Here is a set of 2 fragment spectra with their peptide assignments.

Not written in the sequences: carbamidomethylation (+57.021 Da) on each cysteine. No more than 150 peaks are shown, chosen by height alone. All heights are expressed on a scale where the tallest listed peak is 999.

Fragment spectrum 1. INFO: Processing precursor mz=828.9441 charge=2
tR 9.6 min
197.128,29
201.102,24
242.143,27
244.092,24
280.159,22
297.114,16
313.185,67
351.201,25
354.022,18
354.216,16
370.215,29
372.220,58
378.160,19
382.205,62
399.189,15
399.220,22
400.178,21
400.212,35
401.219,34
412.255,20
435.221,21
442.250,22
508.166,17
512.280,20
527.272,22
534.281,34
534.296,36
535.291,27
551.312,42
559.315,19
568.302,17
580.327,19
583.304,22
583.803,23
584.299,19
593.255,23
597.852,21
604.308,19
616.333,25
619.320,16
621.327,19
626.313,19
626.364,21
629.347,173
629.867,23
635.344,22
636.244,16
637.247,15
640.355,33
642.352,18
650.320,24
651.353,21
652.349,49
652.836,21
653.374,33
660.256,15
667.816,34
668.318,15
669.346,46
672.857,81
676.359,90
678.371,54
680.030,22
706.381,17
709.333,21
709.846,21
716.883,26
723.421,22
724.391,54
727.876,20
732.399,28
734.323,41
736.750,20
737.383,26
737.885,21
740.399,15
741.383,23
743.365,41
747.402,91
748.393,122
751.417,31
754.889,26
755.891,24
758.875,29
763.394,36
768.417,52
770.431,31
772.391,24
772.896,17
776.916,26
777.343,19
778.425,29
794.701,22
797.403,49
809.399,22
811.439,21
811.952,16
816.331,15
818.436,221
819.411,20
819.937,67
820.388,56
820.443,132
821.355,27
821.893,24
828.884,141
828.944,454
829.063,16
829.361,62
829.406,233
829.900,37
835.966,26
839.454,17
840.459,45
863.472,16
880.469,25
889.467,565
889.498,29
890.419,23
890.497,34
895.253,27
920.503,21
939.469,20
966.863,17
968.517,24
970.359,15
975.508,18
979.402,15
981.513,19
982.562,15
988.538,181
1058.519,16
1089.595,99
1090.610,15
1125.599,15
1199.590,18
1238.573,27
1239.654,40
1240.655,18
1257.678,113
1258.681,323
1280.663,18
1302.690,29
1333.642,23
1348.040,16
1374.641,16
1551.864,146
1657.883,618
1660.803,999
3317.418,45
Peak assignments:
| m/z | ion |
|---|---|
| 435.221 | y5 |
| 534.281 | y6 +V |
| 676.359 | y8 +AA |
| 747.402 | y9 +A |
| 818.436 | y10 +A |
| 889.467 | y11 +A |
| 988.538 | y12 +V |
| 1089.595 | y13 +T |
| 1257.678 | y15 +PA |
| 629.347 | y15^2 |
| 672.857 | y16^2 +S |
| 772.391 | y19^2 +AGA |
| 313.185 | b4 |
| 400.212 | b5 +S |
| 568.302 | b7 +PA |
| 669.346 | b8 +T |
| 768.417 | b9 +V |
| 839.454 | b10 +A |
| 981.513 | b12 +AA |
| 1239.654 | y15-H2O |
| 727.876 | y18-H2O^2 |
| 763.394 | y19-H2O^2 |
| 382.205 | b5-H2O |
| 651.353 | b8-H2O |
| 372.220 | a5 |
| 819.937 | precursor-H2O^2 |
| 820.443 | precursor-NH3^2 |
| 828.944 | precursor^2 |
| 772.896 | y19^2 13C |
| 1240.655 | y15-H2O 13C |
Peptide: LAGASPATVAAAAAVGSGSK
Match confidence: 99%
Not ruled out: none

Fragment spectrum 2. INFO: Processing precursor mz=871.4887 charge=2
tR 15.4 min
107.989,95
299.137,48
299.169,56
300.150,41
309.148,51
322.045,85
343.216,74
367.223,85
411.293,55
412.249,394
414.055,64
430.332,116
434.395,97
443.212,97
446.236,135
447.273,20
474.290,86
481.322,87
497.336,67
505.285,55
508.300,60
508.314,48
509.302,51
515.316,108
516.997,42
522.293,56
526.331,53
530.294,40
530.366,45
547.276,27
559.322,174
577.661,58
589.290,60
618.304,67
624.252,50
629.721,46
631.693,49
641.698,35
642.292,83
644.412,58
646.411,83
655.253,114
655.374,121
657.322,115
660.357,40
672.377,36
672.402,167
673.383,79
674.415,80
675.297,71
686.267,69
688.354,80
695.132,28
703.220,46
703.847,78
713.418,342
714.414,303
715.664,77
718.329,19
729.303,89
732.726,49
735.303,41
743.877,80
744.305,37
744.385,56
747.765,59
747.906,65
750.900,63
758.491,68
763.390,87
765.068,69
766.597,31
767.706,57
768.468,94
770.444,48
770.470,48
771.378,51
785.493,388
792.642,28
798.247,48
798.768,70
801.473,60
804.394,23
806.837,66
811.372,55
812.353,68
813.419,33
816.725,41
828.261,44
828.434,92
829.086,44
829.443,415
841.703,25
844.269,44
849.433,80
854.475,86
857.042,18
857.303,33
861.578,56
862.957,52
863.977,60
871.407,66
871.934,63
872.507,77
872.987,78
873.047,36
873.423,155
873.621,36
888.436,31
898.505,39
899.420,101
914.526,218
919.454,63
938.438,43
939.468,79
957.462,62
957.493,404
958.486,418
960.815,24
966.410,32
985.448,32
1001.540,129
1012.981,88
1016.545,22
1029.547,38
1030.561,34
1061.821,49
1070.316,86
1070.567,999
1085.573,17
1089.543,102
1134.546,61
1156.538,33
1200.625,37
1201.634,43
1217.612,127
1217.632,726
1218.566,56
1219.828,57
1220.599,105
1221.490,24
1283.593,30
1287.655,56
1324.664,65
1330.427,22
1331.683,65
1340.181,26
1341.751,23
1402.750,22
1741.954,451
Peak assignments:
| m/z | ion |
|---|---|
| 515.316 | y5 |
| 713.418 | y7 +PT |
| 828.434 | y8 +D |
| 957.493 | y9 +E |
| 1070.567 | y10 +I |
| 1217.632 | y11 +F |
| 412.249 | b4 |
| 672.402 | b6 +LF |
| 785.493 | b7 +I |
| 914.526 | b8 +E |
| 1029.547 | b9 +D |
| 939.468 | y9-H2O |
| 1200.625 | y11-NH3 |
| 508.314 | b5-NH3 |
| 655.374 | b6-NH3 |
| 768.468 | b7-NH3 |
| 644.412 | a6 |
| 862.957 | precursor-NH3^2 |
| 1741.954 | precursor |
| 299.169 | internal LNA |
| 446.236 | internal NALF |
| 1201.634 | y11-NH3 13C |
Peptide: LLNALFIEDPTPTGLK
Match confidence: 90%
Not ruled out: none

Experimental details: The specimen is from Mus musculus. The peptides result from digestion with trypsin. Instrument: timsTOF Pro.